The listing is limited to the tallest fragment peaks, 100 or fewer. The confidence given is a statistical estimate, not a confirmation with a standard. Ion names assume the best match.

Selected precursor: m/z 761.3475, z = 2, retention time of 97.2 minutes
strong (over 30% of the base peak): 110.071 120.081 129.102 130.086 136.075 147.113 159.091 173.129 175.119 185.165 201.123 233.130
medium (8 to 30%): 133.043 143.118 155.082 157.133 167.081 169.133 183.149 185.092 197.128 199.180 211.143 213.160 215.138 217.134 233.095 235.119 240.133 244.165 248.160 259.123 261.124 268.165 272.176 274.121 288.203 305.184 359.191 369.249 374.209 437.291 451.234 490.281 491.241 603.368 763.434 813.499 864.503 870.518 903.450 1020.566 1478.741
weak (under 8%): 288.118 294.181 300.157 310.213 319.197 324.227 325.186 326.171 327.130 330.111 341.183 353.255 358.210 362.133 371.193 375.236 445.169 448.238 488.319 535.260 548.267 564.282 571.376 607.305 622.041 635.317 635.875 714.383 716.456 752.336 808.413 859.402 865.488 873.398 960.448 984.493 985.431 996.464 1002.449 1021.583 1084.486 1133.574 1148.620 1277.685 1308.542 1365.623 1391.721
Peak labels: 147.113 (y1), 319.197 (y3), 448.238 (y4), 873.398 (y7), 261.124 (b2), 374.209 (b3), 129.102 (y1-18), 130.086 (y1-17), 201.123 (y2-17), 1084.486 (y9-64), 197.128 (b2-64), 310.213 (b3-64), 233.130 (a2), 752.336 (precursor-18^2+), 120.081 (imm F), 136.075 (imm Y)
Peptide call: M(+15.99)LLM(+15.99)QDYFETAK
Assignment confidence: 90%
Could also be: none
PTMs: oxidation on M1 and oxidation on M4; Precursor error: -5.7 ppm; Bond coverage: 6 of 11; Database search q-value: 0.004; Protein match: Reticulon-like protein (G4VNM5); Residues: 111-122; Taxon: Schistosoma mansoni; Neutral mass: 1520.680 Da

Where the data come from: Sample origin: Schistosoma mansoni. Sample conditions: material: male head; time: adult, 45 days after mouse infection; sex: male. Digest: trypsin.